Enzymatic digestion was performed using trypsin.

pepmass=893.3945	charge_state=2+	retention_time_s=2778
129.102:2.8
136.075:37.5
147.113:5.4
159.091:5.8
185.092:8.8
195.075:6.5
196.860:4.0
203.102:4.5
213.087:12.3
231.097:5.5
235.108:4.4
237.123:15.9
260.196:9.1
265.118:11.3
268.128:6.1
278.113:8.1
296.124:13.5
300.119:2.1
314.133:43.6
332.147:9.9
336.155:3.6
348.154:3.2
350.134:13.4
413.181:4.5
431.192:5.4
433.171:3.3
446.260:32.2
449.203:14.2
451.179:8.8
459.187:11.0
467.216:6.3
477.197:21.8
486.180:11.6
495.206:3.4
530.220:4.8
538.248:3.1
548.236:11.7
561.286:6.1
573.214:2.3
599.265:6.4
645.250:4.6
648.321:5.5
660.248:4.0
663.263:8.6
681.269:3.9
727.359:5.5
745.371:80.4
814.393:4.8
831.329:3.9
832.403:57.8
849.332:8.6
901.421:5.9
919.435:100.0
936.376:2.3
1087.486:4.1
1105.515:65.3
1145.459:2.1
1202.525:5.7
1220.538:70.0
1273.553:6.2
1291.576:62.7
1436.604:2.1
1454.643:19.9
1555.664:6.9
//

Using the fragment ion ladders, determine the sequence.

The precursor, m/z 893.3945 with charge state 2+, has neutral mass 1784.774 Da.

y series, C-terminal residue first, counted from water plus a proton (19.018):
y1 147.113: +128.095 = K
y2 260.196: +113.083 = L/I
y 446.260: +186.064 = a gap consistent with W, or A + D, or E + G
y 561.286: +115.026 = D
y 648.321: +87.035 = S
y 745.371: +97.050 = P
y 832.403: +87.032 = S
y 919.435: +87.032 = S
y 1105.515: +186.080 = W
y 1220.538: +115.023 = D
y 1291.576: +71.038 = A
y 1454.643: +163.067 = Y
From: last y ion; to: whole peptide (MH+); difference: 331.14 = an unassigned stretch

The b series goes from the N-terminus, and its starting value is a proton (1.007):
b2 231.097: +230.090 = a gap consistent with E + T, or M + V
b3 332.147: +101.050 = T
b4 495.206: +163.059 = Y
b 681.269: +186.063 = a gap consistent with W, or A + D, or E + G

That gives <230.090>TYADWSSPSD<186.064>LK; these steps do not settle the rest. Each L may be isoleucine.

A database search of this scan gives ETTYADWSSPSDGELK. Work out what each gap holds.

230.090: ET, 230.090 by calculation
186.064: GE, 186.064 by calculation
The whole peptide comes to 1784.774 Da, against 1784.774 measured.

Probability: 0.99
Peaks accounted for:
y1 147.113
y2 260.196
y4 446.260
y5 561.286
y6 648.321
y7 745.371
y8 832.403
y9 919.435
y10 1105.515
y11 1220.538
y12 1291.576
y13 1454.643
b2 231.097
b3 332.147
b4 495.206
b6 681.269
y1-H2O 129.102
y7-H2O 727.359
y8-H2O 814.393
y9-H2O 901.421
y11-H2O 1202.525
b2-H2O 213.087
b3-H2O 314.133
b4-H2O 477.197
b5-H2O 548.236
b6-H2O 663.263
b7-H2O 849.332
b8-H2O 936.376
a2 203.102
a4 467.216
int SP 185.092
int YA 235.108
int TY-CO 237.123
int TY 265.118
int PSD 300.119
int TYA 336.155
int YAD 350.134
int TYAD 451.179
int PSDGE 486.180
int PSDGEL 599.265
immonium Y 136.075
immonium W 159.091